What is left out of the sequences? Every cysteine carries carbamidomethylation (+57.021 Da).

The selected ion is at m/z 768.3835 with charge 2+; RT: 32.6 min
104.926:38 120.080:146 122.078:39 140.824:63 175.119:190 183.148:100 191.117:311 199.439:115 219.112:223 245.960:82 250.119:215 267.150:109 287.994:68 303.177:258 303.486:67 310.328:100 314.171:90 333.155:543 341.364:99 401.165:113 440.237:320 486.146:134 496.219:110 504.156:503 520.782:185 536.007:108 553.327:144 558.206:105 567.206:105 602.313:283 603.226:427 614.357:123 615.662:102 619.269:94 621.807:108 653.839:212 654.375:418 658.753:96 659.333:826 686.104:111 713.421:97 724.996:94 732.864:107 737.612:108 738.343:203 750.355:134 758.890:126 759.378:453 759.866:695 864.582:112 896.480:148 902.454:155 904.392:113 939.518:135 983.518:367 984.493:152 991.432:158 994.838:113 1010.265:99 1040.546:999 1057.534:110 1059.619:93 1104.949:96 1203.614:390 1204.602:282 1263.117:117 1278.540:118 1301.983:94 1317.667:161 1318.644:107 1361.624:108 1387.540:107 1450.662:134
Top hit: AFNYGSELTLHQR, 0.99
Modifications: none | Elemental formula: C68H102N20O21 | Theoretical neutral mass: 1534.7528 Da | Precursor error: -0.3 ppm | Explained intensity: 53% | Backbone bonds with an ion: 11 of 12 | Neutral mass: 1534.752 Da | Order not shown by the fragments: E7-L8
Labelled peaks: immonium F at 120.080 | y1 at 175.119 | a2 at 191.117 | b2 at 219.112 | y2 at 303.177 | b3 at 333.155 | y3 at 440.237 | b4 at 496.219 | y9²⁺ at 520.782 | y4 at 553.327 | y10²⁺ at 602.313 | y5 at 654.375 | y11²⁺ at 659.333 | y12²⁺ at 732.864 | p-H2O²⁺ at 759.378 | p-NH3²⁺ at 759.866 | y7 at 896.480 | y8 at 983.518 | y9 at 1040.546 | y10 at 1203.614 | y11 at 1317.667 | b12 at 1361.624

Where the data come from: Experimental condition: run type: standard. Fragmentation type: HCD. The sample consists of synthetic peptides.